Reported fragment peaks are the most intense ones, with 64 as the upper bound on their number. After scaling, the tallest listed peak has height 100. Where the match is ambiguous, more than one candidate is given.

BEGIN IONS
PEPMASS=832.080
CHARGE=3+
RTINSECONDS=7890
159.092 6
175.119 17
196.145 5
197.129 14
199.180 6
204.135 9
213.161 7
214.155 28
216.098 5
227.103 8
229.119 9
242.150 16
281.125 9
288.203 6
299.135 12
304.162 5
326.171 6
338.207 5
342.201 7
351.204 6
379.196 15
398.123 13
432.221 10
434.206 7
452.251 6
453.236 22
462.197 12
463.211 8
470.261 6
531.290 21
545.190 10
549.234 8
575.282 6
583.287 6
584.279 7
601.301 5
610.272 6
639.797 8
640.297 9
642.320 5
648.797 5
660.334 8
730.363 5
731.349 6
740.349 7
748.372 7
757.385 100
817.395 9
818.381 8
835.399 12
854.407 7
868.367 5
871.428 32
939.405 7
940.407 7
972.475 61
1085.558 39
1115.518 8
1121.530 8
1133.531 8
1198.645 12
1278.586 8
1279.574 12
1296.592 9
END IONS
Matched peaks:
y1 +R: 175.119
y2 +E: 304.162
y3 +Q: 432.221
y4 +V: 531.290
y5 +E: 660.334
y6 +P: 757.385
y6(2+): 379.196
y7 +N: 871.428
y8 +T: 972.475
y9 +L: 1085.558
y10 +L: 1198.645
b2 +QI: 242.150
b4 +LD: 470.261
b5 +M: 601.301
b6 +F: 748.372
b7 +S: 835.399
b10 +PSN: 1133.531
b11 +Y: 1296.592
y5-H2O: 642.320
y7-NH3: 854.407
b3-NH3: 338.207
b4-H2O: 452.251
b4-NH3: 453.236
b5-H2O: 583.287
b5-NH3: 584.279
b6-H2O: 730.363
b6-NH3: 731.349
b7-H2O: 817.395
b7-NH3: 818.381
b10-H2O: 1115.518
b11-H2O: 1278.586
b11-NH3: 1279.574
a2: 214.155
internal TN: 216.098
internal PE: 227.103
internal LD: 229.119
internal PSN-H2O: 281.125
internal PSN: 299.135
internal PEV: 326.171
internal ILD: 342.201
internal PSNY: 462.197
internal PSNYL: 575.282
Top candidate: QILDMFSPSNYLLTNPEVQER [very high, 99%]
Chemical formula: C110H172N28O36S
Calculated mass: 2493.2210 Da
Intensity explained: 78%
Backbone bonds with an ion: 16 of 20
Protein: Poly(3-hydroxyalkanoate) polymerase family protein (SPO0112, Q5LWS0)
Residues: 180-200
Taxon: Ruegeria pomeroyi
Neutral mass: 2493.218 Da
Order taken from the database: Q1-I2, L3-D4, P8-N10

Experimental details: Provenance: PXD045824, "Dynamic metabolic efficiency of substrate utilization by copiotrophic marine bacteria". The study's record names Alteromonas macleodii and Ruegeria pomeroyi DSS-3. The sample: strain: DSS-3; material: cells; medium: acetate. Digestion enzyme: trypsin. MS/MS acquired on Orbitrap Fusion.